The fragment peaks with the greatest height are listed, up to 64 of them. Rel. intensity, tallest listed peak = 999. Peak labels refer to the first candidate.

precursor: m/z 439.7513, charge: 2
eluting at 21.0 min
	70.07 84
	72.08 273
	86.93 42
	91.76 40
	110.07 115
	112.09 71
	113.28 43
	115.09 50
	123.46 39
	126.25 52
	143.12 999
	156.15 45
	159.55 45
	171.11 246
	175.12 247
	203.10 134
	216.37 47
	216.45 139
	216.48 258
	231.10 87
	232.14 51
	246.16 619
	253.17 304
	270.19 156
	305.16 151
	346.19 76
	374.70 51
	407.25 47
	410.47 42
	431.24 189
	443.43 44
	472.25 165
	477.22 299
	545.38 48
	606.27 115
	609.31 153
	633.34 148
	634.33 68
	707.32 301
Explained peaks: {"175.12": "y1", "246.16": "y2", "472.25": "y4", "609.31": "y5", "305.16": "y5(2+)", "270.19": "b2", "407.25": "b3", "633.34": "b5", "374.70": "y6-NH3(2+)", "253.17": "b2-NH3", "431.24": "precursor-NH3(2+)", "70.07": "imm(P)", "110.07": "imm(H)", "112.09": "imm(R-NH3)"}
Possible sequences:
1. LRHPEAR	high
Formula: C37H63N15O10; Theoretical neutral mass: 877.4882 Da; Cleavages seen: 4 of 6; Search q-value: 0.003; Organism: Mus musculus

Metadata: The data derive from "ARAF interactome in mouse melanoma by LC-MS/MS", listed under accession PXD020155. The biological material was derived from Mus musculus. Experimental condition: strain: NRAS-mutated mouse melanoma cells; material: cultured melanoma cells; medium: HAM F-12 with 10% fetal bovine serum; extract: anti-ARAF immunoprecipitation, on-bead tryptic digest. The digestion used trypsin. MS2 spectra: HCD, acquired on Q Exactive HF-X.